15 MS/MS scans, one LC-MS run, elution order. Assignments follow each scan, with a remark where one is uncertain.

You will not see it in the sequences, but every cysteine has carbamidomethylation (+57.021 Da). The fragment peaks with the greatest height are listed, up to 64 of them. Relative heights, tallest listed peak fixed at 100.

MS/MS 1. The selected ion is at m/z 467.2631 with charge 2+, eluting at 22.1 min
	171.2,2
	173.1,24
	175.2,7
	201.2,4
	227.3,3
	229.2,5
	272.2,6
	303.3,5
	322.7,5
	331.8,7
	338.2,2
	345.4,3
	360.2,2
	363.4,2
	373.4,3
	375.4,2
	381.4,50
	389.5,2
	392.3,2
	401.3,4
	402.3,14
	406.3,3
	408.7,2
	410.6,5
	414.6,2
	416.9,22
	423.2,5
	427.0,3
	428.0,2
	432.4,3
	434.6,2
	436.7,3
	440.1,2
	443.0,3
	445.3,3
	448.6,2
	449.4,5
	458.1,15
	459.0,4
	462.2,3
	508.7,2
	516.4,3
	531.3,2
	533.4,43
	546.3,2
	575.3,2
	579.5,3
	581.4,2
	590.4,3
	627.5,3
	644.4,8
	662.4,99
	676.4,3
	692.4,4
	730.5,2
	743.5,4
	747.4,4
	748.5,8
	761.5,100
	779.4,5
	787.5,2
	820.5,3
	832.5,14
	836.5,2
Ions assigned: y_1 175.2; y_2 303.3; y_3 402.3; y_4 533.4; y_5 662.4; y_6 761.5; y_6^2 381.4; y_7 832.5; y_7^2 416.9; b_2 173.1; b_3 272.2; b_4 401.3; y_4-17 516.4; y_5-18 644.4; y_6-18 743.5; prec-18^2 458.1
Peptide matches: {"TAVEMVKR": "98%"}

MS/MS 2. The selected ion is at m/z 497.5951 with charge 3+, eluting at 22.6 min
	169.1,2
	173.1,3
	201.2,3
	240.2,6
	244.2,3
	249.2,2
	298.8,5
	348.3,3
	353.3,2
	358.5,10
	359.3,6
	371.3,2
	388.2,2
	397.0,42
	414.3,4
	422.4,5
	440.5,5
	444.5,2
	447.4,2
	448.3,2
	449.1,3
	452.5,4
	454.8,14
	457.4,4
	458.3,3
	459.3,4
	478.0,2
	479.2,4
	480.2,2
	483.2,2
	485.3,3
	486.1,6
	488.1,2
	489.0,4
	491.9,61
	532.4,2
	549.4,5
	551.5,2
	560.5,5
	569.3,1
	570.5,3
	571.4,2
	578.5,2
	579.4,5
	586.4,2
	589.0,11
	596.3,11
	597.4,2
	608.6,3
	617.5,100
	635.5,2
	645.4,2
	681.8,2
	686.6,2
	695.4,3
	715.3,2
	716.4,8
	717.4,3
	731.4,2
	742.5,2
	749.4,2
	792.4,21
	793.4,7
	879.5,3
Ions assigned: y_4 485.3; y_5 586.4; y_8^2 422.4; y_10^2 560.5; y_11^2 589.0; y_12^2 617.5; y_13^3 454.8; b_7^2 353.3; b_2-18 240.2; prec-18^3 491.9
Peptide matches: {"EKGGEFGTVTGRPR": "95%"}

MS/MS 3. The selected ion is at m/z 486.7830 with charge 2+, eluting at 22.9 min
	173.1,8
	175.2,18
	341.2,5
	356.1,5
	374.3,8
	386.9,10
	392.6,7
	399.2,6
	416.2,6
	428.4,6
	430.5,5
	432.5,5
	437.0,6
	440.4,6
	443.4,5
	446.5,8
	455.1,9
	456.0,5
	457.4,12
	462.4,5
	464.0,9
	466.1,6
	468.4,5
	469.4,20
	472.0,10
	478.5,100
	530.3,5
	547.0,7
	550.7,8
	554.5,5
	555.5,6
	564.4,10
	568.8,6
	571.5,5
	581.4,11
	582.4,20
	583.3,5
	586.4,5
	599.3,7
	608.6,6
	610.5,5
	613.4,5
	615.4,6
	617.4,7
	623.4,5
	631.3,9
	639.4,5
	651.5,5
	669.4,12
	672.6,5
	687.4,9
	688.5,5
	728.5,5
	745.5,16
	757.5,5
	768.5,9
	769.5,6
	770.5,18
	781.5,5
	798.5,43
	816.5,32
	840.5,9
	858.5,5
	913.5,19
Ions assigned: y_1 175.2; y_5 617.4; y_6 745.5; y_7 816.5; b_4 469.4; b_5 582.4; b_6 669.4; b_7 798.5; y_3-17 374.3; y_5-18 599.3; y_6-17 728.5; b_5-18 564.4; b_6-18 651.5; b_7-17 781.5; a_7 770.5; b_5 isotope 583.3
Peptide matches: {"RAQLLSER": "98%"}

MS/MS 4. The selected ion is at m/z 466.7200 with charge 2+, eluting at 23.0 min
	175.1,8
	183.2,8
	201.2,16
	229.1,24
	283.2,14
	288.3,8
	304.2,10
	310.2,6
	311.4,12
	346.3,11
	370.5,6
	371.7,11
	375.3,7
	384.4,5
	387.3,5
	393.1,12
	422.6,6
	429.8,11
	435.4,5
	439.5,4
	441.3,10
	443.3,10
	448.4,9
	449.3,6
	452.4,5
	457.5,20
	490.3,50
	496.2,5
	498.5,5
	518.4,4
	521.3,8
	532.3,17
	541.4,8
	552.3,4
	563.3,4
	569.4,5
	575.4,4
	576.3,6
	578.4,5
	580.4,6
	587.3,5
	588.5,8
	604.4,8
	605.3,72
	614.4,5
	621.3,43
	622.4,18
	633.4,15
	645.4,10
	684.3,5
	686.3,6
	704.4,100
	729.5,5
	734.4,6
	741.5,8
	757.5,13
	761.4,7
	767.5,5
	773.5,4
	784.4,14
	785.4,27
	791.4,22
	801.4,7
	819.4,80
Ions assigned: y_1 175.1; y_2 304.2; y_4 490.3; y_5 605.3; y_6 704.4; y_7 819.4; b_2 229.1; b_4 443.3; y_5-18 587.3; y_6-18 686.3; y_7-18 801.4; b_3-18 310.2; a_2 201.2
Peptide matches: {"LDVDGEER": "95%"}

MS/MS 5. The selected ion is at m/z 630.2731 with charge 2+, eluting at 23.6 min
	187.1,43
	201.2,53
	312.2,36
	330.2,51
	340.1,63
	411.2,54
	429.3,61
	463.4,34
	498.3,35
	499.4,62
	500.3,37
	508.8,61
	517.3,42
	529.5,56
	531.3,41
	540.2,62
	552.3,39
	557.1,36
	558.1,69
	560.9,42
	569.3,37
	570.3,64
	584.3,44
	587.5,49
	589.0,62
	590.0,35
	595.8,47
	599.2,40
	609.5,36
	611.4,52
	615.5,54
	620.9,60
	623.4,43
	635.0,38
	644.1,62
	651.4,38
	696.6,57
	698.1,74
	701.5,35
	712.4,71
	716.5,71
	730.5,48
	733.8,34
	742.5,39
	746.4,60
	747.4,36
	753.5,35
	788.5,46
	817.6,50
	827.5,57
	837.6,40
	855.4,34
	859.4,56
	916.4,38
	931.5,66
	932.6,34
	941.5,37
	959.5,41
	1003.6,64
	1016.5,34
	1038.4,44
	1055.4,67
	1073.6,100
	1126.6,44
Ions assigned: y_2 187.1; b_4 429.3; b_7 730.5; b_9 959.5; b_10 1016.5; b_11 1073.6; a_2 201.2; a_3 330.2
Peptide matches: {"EVEAEATNDGGAP": "75%"}

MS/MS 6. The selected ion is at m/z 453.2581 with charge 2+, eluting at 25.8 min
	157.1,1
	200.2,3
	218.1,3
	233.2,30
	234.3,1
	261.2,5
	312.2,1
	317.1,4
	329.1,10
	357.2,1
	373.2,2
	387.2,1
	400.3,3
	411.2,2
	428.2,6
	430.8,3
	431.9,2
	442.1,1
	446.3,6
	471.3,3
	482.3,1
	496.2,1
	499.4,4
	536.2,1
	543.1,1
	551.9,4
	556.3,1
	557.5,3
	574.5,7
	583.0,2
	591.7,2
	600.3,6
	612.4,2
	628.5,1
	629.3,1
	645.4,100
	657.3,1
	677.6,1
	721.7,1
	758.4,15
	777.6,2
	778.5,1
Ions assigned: y_2 218.1; y_3 317.1; y_4 446.3; y_5 574.5; y_6 645.4; y_7 758.4; b_2 261.2; y_2-18 200.2; y_4-18 428.2; a_2 233.2
Peptide matches: {"FIAQEVAK": "99%"}

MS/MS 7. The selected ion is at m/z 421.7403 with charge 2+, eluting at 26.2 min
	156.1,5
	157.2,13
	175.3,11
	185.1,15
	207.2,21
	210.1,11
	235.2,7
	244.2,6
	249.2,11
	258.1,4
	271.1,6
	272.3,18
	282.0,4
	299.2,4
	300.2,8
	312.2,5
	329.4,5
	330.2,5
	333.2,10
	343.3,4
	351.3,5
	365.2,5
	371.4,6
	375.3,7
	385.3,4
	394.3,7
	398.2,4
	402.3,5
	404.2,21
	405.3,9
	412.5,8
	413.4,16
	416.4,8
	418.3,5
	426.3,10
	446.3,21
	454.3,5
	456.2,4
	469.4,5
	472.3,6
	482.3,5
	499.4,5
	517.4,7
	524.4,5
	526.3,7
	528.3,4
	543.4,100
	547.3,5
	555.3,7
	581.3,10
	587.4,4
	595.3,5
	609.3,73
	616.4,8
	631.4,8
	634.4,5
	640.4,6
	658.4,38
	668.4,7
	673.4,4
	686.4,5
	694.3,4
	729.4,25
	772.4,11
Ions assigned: y_1 175.3; y_3 375.3; y_4 446.3; y_5 543.4; y_6 658.4; y_7 729.4; b_2 185.1; b_3 300.2; b_6 555.3; b_7 668.4; y_5-17 526.3; a_3 272.3; a_2 or y_1-18 157.2
Peptide matches: {"LADPASLR": "98%"}

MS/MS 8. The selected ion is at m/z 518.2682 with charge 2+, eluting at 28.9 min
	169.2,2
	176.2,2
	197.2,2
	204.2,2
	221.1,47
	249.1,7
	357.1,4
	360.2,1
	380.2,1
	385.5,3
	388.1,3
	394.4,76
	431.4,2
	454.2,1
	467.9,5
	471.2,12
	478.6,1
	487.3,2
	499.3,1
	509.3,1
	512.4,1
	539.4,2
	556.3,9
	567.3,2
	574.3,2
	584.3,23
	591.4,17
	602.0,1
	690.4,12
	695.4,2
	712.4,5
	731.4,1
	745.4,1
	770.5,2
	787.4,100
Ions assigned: y_2 204.2; y_5 591.4; y_6 690.4; y_7 787.4; y_7^2 394.4; y_8^2 467.9; b_2 249.1; a_2 221.1
Peptide matches: {"TFPVCNIKG": "98%"}

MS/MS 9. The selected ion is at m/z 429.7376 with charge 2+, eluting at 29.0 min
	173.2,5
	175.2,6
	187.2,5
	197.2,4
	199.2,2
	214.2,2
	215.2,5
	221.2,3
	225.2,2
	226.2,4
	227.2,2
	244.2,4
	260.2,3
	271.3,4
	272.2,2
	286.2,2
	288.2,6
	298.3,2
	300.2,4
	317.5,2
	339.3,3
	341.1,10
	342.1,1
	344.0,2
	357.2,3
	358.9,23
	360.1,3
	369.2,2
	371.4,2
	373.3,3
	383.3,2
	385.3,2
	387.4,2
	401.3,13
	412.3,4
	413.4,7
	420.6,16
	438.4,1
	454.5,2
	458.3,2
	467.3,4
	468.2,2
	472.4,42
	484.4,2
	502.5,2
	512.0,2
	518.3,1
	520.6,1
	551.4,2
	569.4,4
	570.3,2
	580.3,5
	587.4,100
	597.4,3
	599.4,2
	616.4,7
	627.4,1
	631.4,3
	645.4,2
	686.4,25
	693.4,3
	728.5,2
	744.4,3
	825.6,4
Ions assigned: y_1 175.2; y_2 288.2; y_3 401.3; y_4 472.4; y_5 587.4; y_6 686.4; b_2 173.2; b_3 272.2; y_2-17 271.3; y_5-18 569.4; a_3 244.2; prec-18^2 420.6
Peptide matches: {"GDVDALIR": "95%"}

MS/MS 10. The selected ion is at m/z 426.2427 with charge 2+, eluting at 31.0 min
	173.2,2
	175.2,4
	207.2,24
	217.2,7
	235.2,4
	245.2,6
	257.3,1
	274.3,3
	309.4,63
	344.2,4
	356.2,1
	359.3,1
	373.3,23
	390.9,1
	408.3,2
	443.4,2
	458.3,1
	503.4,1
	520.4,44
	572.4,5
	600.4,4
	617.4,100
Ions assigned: y_1 175.2; y_2 274.3; y_3 373.3; y_4 520.4; y_5 617.4; y_5^2 309.4; b_2 235.2; y_5-17 600.4; b_2-18 217.2; a_2 207.2
Peptide matches: {"AYPFVVR": "99%"}

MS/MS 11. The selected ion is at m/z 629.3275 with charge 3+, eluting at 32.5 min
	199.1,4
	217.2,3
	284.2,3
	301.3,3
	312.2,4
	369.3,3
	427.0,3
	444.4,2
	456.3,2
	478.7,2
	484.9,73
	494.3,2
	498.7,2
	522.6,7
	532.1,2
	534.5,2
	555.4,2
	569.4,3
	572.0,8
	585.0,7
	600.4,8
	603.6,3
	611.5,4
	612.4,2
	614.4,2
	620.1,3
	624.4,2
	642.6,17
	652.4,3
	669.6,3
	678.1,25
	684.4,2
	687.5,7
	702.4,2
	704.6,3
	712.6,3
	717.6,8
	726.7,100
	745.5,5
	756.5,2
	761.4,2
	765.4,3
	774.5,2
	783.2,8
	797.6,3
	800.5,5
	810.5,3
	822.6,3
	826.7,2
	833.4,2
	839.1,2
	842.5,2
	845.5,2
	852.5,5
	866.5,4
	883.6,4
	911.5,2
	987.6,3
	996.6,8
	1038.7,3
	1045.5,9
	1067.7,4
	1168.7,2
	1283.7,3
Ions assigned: none made
Peptide matches: no reliable match

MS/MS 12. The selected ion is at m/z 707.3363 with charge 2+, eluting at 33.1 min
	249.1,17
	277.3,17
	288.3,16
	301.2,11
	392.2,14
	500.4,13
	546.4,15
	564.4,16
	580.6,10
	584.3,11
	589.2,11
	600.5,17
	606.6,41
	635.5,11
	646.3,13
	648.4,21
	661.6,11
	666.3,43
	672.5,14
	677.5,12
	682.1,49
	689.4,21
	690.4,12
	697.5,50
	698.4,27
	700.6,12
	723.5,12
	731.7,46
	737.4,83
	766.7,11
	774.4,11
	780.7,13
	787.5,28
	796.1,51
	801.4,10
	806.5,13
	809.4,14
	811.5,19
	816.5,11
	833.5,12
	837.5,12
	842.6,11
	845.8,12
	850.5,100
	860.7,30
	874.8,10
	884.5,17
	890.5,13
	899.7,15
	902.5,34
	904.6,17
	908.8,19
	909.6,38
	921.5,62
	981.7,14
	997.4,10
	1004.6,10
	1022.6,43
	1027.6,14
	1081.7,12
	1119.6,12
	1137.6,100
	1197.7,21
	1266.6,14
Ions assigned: y_5 666.3; y_6 737.4; y_7 850.5; y_8 921.5; y_9 1022.6; y_10 1137.6; y_11 1266.6; b_2 277.3; b_3 392.2; b_5 564.4; b_6 677.5; y_7-17 833.5; y_9-18 1004.6; y_10-18 1119.6; a_2 249.1
Peptide matches: {"FEDTALANFTER": "99%"}

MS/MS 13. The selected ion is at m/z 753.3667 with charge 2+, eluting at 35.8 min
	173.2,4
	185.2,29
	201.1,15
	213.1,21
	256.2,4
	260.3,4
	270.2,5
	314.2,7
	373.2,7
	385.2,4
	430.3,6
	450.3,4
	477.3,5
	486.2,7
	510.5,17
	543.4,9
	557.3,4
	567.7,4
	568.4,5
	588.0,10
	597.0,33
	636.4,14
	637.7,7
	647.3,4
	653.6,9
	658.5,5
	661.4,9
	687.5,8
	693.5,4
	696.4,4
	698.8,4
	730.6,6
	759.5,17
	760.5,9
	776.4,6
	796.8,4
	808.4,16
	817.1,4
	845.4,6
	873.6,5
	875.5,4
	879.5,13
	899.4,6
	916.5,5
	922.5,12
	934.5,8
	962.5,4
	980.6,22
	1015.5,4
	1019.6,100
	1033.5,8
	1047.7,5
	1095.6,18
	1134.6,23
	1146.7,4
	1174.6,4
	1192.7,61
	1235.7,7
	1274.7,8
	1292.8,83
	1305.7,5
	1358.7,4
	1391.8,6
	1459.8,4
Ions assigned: y_4 450.3; y_5 636.4; y_7 808.4; y_8 879.5; y_9 980.6; y_10 1095.6; y_11 1192.7; y_11^2 597.0; y_12 1305.7; y_12^2 653.6; b_2 201.1; b_3 314.2; y_9-18 962.5; y_11-18 1174.6; y_11-18^2 588.0; a_2 173.2
Peptide matches: {"AELPDTAGDWGVFK": "99%"}

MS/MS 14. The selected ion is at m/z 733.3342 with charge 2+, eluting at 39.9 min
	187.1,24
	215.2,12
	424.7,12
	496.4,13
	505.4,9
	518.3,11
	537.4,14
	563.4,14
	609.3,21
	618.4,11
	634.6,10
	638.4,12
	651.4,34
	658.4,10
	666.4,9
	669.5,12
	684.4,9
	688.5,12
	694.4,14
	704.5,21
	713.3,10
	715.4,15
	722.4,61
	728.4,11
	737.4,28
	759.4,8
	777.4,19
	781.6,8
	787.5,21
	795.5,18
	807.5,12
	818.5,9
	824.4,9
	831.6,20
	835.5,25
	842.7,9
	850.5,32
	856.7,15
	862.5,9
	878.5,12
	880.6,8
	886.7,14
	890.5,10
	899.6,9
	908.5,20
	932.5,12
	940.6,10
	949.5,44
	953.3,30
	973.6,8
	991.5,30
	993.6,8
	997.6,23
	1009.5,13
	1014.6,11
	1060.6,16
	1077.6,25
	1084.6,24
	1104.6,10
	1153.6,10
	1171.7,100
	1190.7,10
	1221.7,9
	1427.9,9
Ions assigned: none made
Peptide matches: unknown

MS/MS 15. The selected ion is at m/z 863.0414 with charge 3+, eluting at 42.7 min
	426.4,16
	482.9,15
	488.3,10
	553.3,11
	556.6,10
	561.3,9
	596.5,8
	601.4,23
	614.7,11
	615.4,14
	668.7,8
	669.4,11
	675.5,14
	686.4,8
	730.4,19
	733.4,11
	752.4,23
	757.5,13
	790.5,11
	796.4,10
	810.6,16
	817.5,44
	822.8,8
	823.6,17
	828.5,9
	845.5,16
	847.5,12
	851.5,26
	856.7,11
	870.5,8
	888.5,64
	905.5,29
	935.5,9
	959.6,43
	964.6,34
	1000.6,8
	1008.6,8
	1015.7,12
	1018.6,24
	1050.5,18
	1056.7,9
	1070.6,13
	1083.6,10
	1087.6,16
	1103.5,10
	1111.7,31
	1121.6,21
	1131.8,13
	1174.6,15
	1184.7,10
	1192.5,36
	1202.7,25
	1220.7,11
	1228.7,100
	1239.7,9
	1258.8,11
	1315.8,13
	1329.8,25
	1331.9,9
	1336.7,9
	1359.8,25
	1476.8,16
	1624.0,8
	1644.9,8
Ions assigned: none made
Peptide matches: unknown

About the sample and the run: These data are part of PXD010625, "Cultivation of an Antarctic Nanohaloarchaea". Recorded for this sample: run type: fraction series; organism: Candidatus Nanohaloarchaeum antarcticus with Halorubrum lacusprofundi (enrichment co-culture); material: cells (whole cell protein extract); extract: SDS-PAGE gel slice, in-gel trypsin digest; fraction: gel slice 52-95 kDa. Enzyme used for proteolysis: trypsin. Mass spectrometer: Orbitrap Fusion Lumos. Fragment masses are of low resolution, good to about 0.5 m/z.